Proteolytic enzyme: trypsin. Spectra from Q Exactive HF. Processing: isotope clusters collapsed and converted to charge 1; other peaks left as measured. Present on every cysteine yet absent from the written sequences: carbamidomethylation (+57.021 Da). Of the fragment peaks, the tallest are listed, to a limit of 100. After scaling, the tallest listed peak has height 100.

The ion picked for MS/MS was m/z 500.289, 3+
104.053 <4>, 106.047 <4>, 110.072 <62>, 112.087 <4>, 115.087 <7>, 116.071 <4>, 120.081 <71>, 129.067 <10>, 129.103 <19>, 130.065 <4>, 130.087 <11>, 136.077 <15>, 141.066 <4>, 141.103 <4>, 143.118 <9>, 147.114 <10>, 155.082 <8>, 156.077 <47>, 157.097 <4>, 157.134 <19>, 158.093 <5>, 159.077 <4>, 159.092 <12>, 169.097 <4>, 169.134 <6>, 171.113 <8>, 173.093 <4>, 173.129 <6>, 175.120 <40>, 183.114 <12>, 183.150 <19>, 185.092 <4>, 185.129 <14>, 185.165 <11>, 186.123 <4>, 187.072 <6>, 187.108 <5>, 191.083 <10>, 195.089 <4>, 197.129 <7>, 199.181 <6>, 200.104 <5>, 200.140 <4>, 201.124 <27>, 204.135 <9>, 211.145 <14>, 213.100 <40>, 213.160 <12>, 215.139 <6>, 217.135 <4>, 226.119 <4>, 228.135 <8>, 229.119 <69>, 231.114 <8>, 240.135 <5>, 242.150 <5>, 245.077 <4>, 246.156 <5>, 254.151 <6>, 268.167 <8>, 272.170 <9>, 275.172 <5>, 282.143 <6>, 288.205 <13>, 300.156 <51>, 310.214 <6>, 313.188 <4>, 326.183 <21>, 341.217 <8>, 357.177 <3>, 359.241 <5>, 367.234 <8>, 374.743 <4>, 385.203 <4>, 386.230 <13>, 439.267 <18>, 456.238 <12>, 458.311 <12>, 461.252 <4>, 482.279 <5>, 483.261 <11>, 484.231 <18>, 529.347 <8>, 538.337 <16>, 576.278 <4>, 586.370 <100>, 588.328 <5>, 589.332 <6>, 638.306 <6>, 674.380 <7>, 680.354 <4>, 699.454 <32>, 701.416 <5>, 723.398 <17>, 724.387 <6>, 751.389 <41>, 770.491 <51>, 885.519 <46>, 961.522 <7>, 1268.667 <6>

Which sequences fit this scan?
AGAFHPGLPLVLLGH
Estimated probability: 99%

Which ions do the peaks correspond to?
| m/z | ion |
|---|---|
| 120.081 | imm. F |
| 110.072 | imm. H |
| 156.077 | y_1 |
| 751.389 | b_8 |
| 213.100 | y_2 |
| 326.183 | y_3 |
| 439.267 | y_4 |
| 484.231 | b_5 |
| 723.398 | a_8 |
| 538.337 | y_5 |
| 456.238 | a_5 |
| 129.067 | b_2 |
| 268.167 | int PGL |
| 961.522 | b_10 |
| 638.306 | b_7 |
| 310.214 | int PLV |
| 282.143 | b_6-H2O(2+) |
| 200.104 | b_3 |
| 195.089 | y_2-H2O |
| 374.743 | y_7(2+) |